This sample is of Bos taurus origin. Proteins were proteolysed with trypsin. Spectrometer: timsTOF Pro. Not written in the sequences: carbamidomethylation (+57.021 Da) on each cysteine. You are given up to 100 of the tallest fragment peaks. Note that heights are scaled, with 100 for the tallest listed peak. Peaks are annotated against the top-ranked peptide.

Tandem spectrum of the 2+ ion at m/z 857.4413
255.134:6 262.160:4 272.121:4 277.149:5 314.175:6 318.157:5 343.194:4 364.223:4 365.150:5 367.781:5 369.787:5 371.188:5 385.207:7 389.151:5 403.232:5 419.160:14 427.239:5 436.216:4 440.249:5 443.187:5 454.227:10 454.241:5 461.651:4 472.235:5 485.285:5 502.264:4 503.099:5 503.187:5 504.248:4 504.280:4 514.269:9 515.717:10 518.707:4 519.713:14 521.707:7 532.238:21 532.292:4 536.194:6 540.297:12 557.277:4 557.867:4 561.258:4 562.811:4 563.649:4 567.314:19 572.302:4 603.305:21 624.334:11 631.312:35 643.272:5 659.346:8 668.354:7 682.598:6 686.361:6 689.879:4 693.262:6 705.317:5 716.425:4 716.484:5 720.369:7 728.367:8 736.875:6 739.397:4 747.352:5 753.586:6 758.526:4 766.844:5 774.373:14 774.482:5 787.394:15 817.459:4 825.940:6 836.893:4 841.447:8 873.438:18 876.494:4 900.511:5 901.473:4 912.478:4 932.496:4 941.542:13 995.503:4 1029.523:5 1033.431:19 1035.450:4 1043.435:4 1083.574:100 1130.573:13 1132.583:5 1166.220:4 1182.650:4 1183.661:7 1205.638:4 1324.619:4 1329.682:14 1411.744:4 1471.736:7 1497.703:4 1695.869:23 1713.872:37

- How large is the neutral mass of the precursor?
  1712.868 Da, calculated as (m/z − 1.00728) × 2.

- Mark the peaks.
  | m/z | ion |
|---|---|
| 272.121 | b3 |
| 385.207 | b4 |
| 504.248 | a5 |
| 514.269 | y4-NH3 |
| 532.238 | b5 |
| 567.314 | b6-CH4SO |
| 631.312 | b6 |
| 659.346 | y5 |
| 728.367 | b7 |
| 774.373 | y6 |
| 841.447 | b8 |
| 873.438 | y7 |
| 1083.574 | y9 |
| 1182.650 | y10 |
| 1329.682 | y11 |
| 1713.872 | p |

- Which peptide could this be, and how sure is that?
  1. AEALM(+15.99)VPLVDQLENR [0.99]
Probably mixed in: ELTQLTELYLYSNK (2+), giving y5 624.334, y6 787.394, y8 1029.523, y9 1130.573